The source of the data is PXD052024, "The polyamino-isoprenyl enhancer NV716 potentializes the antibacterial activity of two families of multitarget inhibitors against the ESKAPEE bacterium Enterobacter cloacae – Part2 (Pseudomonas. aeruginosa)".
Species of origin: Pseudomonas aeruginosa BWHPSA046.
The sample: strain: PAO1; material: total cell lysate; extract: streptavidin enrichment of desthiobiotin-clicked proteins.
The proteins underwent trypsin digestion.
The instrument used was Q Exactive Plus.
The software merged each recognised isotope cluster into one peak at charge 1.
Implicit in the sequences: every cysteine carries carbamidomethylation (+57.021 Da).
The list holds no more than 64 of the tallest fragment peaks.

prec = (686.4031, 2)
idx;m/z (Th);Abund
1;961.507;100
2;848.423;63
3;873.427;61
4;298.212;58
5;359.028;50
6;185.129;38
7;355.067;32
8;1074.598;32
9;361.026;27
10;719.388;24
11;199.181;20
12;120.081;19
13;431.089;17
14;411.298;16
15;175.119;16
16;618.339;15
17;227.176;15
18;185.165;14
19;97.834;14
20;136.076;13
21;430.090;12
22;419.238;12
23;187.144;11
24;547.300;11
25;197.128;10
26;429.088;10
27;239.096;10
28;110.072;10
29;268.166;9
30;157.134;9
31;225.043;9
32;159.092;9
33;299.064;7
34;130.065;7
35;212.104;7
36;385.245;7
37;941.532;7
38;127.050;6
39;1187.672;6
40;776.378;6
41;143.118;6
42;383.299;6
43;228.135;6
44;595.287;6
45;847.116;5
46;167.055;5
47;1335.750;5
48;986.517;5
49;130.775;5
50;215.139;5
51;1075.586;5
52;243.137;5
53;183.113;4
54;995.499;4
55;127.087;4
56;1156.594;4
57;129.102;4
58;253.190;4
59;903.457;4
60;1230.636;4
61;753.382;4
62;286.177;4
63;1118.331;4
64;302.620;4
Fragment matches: 175.119 y1 +R, 419.238 y3 +PF, 547.300 y4 +Q, 618.339 y5 +A, 719.388 y6 +T, 848.423 y7 +E, 961.507 y8 +L, 1074.598 y9 +I, 1187.672 y10 +L, 185.129 b2 +LA, 298.212 b3 +L, 411.298 b4 +I, 157.134 a2, 383.299 a4, 199.181 internal-LI-CO, 227.176 internal-LI, 120.081 imm F
Proposed peptides:
- LALILETAQPFR, 0.99
Elemental formula: C64H106N16O17 | Monoisotopic mass: 1370.7922 Da | Precursor error: -0.4 ppm | Intensity explained: 49% | Backbone bonds with an ion: 9 of 11 | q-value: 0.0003 | Observed mass: 1370.792 Da | Order not fixed by the main ion series: L1-A2, P10-F11